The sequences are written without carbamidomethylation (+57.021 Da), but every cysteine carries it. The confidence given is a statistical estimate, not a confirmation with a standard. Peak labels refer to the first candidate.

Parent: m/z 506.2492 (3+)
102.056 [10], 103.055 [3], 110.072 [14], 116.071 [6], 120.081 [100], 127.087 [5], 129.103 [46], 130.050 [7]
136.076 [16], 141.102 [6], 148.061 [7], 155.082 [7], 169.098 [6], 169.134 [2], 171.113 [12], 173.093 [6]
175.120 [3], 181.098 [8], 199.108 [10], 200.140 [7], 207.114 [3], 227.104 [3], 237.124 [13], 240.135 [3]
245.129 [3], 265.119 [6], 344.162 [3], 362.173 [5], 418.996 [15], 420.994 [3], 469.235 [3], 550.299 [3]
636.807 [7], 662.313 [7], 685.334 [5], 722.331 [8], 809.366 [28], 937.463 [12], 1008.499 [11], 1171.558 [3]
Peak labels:
ion	m/z
E immonium	102.056
F immonium	120.081
y(1)-H2O	130.050
Y immonium	136.076
y(1)	148.061
int(PT-CO)	171.113
int(PT-H2O)	181.098
int(PT)	199.108
int(AK)	200.140
int(TY-CO)	237.124
b(2)	245.129
int(TY)	265.119
int(PTY-H2O)	344.162
int(PTY)	362.173
y(8)^2	469.235
y(11)^2	636.807
b(12)^2	685.334
y(6)	722.331
y(7)	809.366
y(8)	937.463
y(9)	1008.499
y(10)	1171.558
Potential peptides:
1. FPTYAKSTRTTDE (confidence 99%)
Chemical formula: C66H101N17O24
Theoretical neutral mass: 1515.7205 Da
Mass error: +3.4 ppm
Bonds covered: 7 of 12
Protein's organism: Homo sapiens
Order taken from the database: F1-P2, T8-D12

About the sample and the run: The origin of the sample is Homo sapiens. Sample conditions: strain: EBV-transformed B-lymphoblastoid cell line; material: cells; medium: RPMI with 10% fetal calf serum; extract: HLA-DQ bound peptides, anti-DQ affinity purification and acid elution; method: nano-LC C18, Q Exactive data-dependent acquisition, positive mode. How were the ions fragmented? By HCD.